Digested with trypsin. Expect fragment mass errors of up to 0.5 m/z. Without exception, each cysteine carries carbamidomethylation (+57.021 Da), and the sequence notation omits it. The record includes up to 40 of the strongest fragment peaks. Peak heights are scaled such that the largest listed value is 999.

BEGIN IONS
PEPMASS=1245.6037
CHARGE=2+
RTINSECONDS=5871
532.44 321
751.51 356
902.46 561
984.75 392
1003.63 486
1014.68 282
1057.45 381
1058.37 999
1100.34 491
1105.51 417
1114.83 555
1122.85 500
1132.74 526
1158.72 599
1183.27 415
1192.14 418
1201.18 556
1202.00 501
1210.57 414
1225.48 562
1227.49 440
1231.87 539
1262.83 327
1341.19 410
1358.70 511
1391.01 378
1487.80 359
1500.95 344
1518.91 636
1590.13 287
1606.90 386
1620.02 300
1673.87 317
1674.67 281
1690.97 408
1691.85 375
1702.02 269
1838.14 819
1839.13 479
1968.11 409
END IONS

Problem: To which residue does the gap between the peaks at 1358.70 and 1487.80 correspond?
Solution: Delta = 129.10; match: glutamate (E) (residue mass 129.04).

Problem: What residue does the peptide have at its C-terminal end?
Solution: Residue: alanine (A).

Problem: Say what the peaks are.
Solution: 1358.70 y(12); 1487.80 y(13) +E; 1702.02 y(15) +LT; 1122.85 y(20) 2+; 532.44 b(5); 902.46 b(8) +KEL; 1003.63 b(9) +T; 1132.74 b(10) +E; 1518.91 b(13) +EKE; 1620.02 b(14) +T; 1690.97 b(15) +A; 1838.14 b(16) +F; 1201.18 b(21) 2+; 1691.85 b(15) M+1; 1839.13 b(16) M+1

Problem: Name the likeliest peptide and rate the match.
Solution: MDLTAKELTEEKETAFEFLSSA
Estimated confidence: firm, 99%
Close rivals: nothing close

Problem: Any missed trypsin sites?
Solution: 2 found, after K6 and K12.